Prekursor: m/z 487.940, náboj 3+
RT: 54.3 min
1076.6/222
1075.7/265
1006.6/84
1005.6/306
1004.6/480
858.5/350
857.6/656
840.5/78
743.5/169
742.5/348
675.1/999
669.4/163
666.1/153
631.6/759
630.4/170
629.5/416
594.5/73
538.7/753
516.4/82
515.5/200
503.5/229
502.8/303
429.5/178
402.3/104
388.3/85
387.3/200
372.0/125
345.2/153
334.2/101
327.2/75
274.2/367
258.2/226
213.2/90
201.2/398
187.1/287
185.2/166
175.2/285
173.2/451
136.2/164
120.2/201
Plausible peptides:
* LSGEAFDINKLVR - 99%
Modifications: none; Formula: C65H108N18O20; Monoisotopic mass: 1460.7987 Da; Intensity explained: 83%; Bond coverage: 11 of 12; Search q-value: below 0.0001; From protein: Gem-associated protein 5 (Gemin5, Q8BX17); Location: 515-527; Protein's organism: Mus musculus
Ion assignments:
y1	175.2
y2	274.2
y3	387.3
y4	515.5
y5	629.5
y6	742.5
y6(2+)	372.0
y7	857.6
y7(2+)	429.5
y8	1004.6
y8(2+)	502.8
y10(3+)	402.3
y11(2+)	631.6
y12(2+)	675.1
b2	201.2
b3	258.2
y7-NH3	840.5
y12-H2O(2+)	666.1
a2	173.2
y9(2+) or b10(2+)	538.7
y9 or b10	1075.7
immonium F	120.2
y4 isotope	516.4
y5 isotope	630.4
y6 isotope	743.5
y7 isotope	858.5
y8 isotope	1005.6

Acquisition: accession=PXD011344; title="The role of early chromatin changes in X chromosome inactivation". The origin of the sample is Mus musculus. Conditions of this sample: strain: TX1072 female embryonic stem cell line or derived clone; material: embryonic stem cell nuclear extract; extract: anti-FLAG immunoprecipitation, on-bead digest. The protease here was trypsin. Mass spectrometer: Orbitrap Fusion. Fragmentation method: HCD. Expect fragment mass errors of up to 0.5 m/z.